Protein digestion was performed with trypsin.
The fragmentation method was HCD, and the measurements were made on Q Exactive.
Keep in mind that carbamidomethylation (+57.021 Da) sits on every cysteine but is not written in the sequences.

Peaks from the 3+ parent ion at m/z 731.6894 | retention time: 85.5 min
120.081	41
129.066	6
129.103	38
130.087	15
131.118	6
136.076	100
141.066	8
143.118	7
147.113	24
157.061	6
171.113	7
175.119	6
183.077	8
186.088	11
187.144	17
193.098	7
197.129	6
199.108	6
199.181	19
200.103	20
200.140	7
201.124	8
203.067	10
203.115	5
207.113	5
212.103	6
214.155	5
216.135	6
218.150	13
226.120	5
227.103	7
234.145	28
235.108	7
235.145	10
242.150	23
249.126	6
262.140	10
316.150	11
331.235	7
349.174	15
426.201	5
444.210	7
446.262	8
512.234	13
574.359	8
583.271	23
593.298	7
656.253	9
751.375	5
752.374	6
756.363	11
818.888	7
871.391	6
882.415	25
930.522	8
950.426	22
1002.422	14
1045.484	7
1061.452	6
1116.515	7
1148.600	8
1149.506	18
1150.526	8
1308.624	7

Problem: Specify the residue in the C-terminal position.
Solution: Residue: lysine (K).

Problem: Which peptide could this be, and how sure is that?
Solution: SDIQIAQECSMENIKDIAK, 99%

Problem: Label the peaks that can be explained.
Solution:
y1+: 147.11
y2+: 218.15
y3+: 331.24
y4+: 446.26
y5+: 574.36
y8+: 930.52
y10+: 1148.60
y11+: 1308.62
y14++: 818.89
b2+: 203.07
b3+: 316.15
b4+: 444.21
y1-H2O+: 129.10
y1-NH3+: 130.09
y2-H2O+: 200.14
y2-NH3+: 201.12
b4-H2O+: 426.20
Looks chimeric with: IIGDHTNMYAQGYFAYDSK (3+), giving y2+ 234.15, y3+ 349.17, y4+ 512.23, y5+ 583.27, b7+ 751.38, b8+ 882.42, y8+ 950.43, b9+ 1045.48, b10+ 1116.52